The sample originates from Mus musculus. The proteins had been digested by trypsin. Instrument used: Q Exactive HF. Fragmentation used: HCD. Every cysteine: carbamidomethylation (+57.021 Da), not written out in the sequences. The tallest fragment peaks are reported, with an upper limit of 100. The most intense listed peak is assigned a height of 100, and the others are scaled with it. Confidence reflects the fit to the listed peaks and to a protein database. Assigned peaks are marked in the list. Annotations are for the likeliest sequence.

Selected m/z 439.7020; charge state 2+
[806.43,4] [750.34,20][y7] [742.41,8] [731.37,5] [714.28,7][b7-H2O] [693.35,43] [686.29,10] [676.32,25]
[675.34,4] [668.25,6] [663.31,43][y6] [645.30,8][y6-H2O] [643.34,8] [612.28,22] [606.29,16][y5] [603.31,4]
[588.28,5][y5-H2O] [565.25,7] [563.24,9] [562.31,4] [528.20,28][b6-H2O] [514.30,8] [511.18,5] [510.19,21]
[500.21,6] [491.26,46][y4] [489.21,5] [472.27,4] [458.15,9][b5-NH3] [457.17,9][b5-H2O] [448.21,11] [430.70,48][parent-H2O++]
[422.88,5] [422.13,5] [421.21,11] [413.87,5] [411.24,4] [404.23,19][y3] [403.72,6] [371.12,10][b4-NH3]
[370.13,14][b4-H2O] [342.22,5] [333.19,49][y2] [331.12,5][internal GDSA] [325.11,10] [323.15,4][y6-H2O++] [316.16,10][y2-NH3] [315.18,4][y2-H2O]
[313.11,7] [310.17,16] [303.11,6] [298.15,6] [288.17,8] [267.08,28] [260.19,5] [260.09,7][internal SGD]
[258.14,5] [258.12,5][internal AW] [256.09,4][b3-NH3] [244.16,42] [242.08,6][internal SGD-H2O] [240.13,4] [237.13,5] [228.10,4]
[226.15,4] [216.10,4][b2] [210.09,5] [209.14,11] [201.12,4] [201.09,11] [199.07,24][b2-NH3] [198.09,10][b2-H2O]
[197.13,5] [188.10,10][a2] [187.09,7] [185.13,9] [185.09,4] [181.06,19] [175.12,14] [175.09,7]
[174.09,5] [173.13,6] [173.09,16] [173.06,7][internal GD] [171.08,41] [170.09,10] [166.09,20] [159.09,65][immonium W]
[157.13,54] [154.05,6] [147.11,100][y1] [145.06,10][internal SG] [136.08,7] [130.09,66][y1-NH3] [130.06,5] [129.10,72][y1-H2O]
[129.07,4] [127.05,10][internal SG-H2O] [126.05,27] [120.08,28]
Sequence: QSGDSAWK (secure)
Calculated mass: 877.3930 Da
Precursor mass error: -4.0 ppm
Matched intensity: 51%
Cleavages seen: 7 of 7
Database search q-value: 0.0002
From protein: Titin (Ttn, A2ASS6)
Position in protein: 32260-32267
Taxon: Mus musculus